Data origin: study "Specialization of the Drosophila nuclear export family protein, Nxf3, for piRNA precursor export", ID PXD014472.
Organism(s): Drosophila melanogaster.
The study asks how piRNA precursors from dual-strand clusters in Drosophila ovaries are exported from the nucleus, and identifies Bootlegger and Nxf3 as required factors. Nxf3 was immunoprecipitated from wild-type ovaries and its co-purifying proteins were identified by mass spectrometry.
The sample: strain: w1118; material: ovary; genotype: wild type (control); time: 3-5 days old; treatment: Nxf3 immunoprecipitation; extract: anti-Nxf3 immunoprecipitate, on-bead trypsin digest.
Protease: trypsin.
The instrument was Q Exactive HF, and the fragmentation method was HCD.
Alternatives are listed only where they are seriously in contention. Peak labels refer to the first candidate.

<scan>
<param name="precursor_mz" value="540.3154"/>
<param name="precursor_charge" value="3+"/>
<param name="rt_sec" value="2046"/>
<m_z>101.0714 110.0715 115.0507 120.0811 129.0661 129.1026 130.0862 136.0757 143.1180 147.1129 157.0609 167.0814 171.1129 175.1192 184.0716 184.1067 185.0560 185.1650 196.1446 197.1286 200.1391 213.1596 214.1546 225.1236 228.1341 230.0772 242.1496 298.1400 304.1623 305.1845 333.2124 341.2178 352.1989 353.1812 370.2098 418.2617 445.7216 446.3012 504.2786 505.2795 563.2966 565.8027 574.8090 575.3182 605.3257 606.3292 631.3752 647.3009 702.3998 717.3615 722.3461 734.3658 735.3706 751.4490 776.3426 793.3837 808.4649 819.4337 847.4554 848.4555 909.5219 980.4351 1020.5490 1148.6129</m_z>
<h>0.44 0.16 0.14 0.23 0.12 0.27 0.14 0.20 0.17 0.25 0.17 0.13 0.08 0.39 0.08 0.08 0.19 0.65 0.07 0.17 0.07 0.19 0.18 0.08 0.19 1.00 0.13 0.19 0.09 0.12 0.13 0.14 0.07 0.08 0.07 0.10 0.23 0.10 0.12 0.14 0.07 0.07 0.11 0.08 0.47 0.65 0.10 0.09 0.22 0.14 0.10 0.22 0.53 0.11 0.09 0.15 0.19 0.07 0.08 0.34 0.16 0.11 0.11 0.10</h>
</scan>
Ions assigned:
y1 +K	147.11
y3 +SV	333.21
y4 +L	446.30
y7 +PAH	751.45
y8 +G	808.46
y9 +T	909.52
b2 +IV	213.16
b3 +Q	341.22
y1-H2O	129.10
y1-NH3	130.09
y10-NH3	1020.55
y11-NH3	1148.61
y11-NH3^2+	574.81
a2	185.17
internal QIQ	370.21
immonium Q	101.07
immonium H	110.07
Candidate sequences:
  IVQIQQTGPAHLSVK, near certain, 99%
Formula: C72H123N21O21; Mass error: +2.5 ppm; From protein: Heat shock protein 27 (Hsp27, P02518); Measured neutral mass: 1617.924 Da